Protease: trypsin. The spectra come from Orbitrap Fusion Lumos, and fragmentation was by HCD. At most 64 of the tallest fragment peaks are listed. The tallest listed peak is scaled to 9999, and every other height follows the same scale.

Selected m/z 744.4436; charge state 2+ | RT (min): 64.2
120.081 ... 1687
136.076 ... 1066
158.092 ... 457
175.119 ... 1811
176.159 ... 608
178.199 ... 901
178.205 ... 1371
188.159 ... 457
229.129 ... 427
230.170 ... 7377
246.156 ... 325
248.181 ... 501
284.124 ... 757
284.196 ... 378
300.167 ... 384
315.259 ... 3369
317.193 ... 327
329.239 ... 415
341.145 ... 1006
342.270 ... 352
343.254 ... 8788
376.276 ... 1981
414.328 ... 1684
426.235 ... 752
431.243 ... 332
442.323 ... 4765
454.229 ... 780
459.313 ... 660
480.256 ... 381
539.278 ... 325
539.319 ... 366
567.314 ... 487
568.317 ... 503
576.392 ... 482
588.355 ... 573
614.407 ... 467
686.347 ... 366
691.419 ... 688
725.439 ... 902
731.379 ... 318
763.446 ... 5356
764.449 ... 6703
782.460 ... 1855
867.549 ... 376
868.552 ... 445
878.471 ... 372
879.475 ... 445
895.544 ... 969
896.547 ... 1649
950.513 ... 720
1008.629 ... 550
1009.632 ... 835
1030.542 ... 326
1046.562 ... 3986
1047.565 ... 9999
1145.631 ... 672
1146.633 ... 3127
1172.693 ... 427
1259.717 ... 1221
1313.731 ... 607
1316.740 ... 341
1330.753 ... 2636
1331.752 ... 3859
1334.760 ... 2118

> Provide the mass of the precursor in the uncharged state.
Applying (m/z − 1.00728) × 2 yields 1486.873 Da.

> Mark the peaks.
[(136.076, "Y immonium"), (158.092, "y1-NH3"), (175.119, "y1"), (229.129, "y2-NH3"), (230.170, "whole tag"), (246.156, "y2"), (284.124, "internal PAD"), (284.196, "internal GIL"), (300.167, "y3-NH3"), (315.259, "a1"), (317.193, "y3"), (341.145, "internal PADG"), (343.254, "b1"), (414.328, "a2"), (442.323, "b2"), (454.229, "internal PADGI"), (480.256, "y4"), (567.314, "internal PADGIL"), (725.439, "b5"), (763.446, "y7"), (764.449, "b6-H2O"), (782.460, "b6"), (867.549, "a7"), (878.471, "y8"), (895.544, "b7"), (1008.629, "b8"), (1046.562, "y10"), (1145.631, "y11")]

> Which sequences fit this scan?
* (tmt)-LVPADGILYAAR (prob. 99%)

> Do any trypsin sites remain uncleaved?
Missed sites: 0.

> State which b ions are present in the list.
b1, b2, b5, b6, b7 and b8.